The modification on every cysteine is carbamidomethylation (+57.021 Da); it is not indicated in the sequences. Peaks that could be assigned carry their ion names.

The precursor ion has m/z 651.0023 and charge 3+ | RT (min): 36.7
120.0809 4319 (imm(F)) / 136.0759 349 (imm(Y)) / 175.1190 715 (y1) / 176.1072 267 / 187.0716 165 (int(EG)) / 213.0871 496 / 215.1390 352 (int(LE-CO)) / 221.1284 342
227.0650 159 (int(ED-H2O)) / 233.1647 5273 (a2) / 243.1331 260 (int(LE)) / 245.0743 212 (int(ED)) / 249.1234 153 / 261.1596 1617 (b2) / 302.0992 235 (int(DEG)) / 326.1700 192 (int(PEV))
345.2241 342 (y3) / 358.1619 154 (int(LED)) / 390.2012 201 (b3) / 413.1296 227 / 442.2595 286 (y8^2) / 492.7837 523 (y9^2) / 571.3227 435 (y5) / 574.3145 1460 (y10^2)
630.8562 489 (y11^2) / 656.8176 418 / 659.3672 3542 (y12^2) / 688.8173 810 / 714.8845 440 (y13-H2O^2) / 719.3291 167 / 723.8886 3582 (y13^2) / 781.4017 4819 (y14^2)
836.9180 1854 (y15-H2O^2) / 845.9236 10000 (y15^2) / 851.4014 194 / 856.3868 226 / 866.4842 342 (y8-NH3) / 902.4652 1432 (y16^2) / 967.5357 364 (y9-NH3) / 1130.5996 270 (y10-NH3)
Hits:
- FLEDEGLYTGVRPEVAR [0.99]
Modifications: none; Elemental formula: C87H135N23O28; Theoretical neutral mass: 1949.9847 Da; Error: +0.2 ppm; Matched intensity: 93%; Cleavages seen: 12 of 16; Precursor neutral mass: 1949.985 Da; Residues the ladder does not order: G10-R12, P13-E14, V15-A16

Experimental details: Sample details: run type: standard. The technique used to fragment the peptides was HCD. Material: synthetic peptides.